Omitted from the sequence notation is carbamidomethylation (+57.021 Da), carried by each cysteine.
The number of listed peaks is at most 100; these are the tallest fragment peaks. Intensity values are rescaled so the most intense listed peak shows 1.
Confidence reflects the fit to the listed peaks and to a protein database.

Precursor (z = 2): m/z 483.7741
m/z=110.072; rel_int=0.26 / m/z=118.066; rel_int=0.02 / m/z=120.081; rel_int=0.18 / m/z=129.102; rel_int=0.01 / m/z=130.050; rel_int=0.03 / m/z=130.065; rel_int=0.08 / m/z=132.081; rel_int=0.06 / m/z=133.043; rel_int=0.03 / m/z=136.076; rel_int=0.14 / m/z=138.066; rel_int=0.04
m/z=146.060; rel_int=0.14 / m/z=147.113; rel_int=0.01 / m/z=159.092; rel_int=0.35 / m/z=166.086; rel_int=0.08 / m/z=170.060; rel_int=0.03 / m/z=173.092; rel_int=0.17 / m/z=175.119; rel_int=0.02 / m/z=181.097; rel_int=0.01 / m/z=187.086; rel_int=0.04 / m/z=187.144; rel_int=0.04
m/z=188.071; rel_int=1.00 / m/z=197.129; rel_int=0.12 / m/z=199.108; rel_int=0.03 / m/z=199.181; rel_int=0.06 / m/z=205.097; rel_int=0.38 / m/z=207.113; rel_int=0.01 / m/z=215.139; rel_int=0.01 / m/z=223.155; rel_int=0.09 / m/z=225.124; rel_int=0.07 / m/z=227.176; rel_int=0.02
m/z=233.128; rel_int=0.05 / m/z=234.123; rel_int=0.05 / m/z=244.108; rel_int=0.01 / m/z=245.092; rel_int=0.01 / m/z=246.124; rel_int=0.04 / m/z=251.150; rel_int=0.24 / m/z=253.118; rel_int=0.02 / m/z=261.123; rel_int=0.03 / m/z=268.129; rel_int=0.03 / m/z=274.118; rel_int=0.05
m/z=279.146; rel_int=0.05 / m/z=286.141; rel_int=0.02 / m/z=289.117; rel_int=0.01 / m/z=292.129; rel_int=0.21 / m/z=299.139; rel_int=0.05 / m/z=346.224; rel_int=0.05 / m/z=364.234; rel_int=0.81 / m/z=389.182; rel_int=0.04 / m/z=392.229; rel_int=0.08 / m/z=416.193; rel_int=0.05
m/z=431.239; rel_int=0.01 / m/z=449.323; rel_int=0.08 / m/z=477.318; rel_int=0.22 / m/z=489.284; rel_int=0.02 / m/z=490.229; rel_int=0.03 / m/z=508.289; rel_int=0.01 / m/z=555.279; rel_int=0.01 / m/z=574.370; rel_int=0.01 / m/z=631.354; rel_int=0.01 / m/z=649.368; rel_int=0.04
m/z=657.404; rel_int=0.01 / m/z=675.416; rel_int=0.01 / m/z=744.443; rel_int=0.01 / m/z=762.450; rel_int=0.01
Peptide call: ILHLPTSW 0.99
Molecular formula: C47H71N11O11
Error: +0.2 ppm
Matched intensity: 51%
Bonds covered: 6 of 7
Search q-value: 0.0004
Protein: Dipeptidyl peptidase 1 (CTSC, P53634)
Position in protein: 228-235
Taxon: Homo sapiens
Neutral mass: 965.534 Da
Cleavage: one end was not made by the enzyme
Stretches of unproven order: none
Peak identities:
y1: 205.10
y2: 292.13
y4: 490.23
b2: 227.18
b3: 364.23
b4: 477.32
b5: 574.37
b6: 675.42
b7: 762.45
y1-H2O: 187.09
y2-H2O: 274.12
b3-H2O: 346.22
b6-H2O: 657.40
b7-H2O: 744.44
a2: 199.18
a4: 449.32
int(PT-H2O): 181.10
int(PT): 199.11
int(LH-CO): 223.16
int(LH): 251.15
int(PTS-H2O): 268.13
int(PTS): 286.14
imm. H: 110.07
imm. W: 159.09

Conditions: Sample organism: Homo sapiens. Sample details: material: sputum. Enzymatic digestion was performed using trypsin. Instrument of acquisition: Q Exactive HF.